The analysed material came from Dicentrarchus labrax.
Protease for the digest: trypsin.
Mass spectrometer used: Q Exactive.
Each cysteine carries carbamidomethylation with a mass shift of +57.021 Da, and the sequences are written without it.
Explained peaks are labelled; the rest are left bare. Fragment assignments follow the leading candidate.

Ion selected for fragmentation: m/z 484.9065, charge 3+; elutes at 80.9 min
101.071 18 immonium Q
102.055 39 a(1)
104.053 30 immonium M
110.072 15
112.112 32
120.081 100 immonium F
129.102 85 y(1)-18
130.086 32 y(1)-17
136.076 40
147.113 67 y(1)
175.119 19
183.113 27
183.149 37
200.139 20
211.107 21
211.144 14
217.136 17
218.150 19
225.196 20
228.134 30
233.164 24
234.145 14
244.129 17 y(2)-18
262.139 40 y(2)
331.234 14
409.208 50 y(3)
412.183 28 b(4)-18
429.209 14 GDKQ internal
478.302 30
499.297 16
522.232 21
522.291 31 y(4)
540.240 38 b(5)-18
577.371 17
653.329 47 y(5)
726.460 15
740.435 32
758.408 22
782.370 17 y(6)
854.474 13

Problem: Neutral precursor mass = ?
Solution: 1451.698 Da, where the mass equals 3 times (m/z − 1.00728).

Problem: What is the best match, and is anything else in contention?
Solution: EGDKQLEMLFDK
Probability correct: 0.99
Other candidates: none in contention
Apparently also in the isolation window: LNYVFLAK, charge 2, m/z 484.28; its peaks: 218.150 (y(2)), 228.134 (b(2)), 331.234 (y(3)), 478.302 (y(4)), 577.371 (y(5)), 740.435 (y(6)), 854.474 (y(7))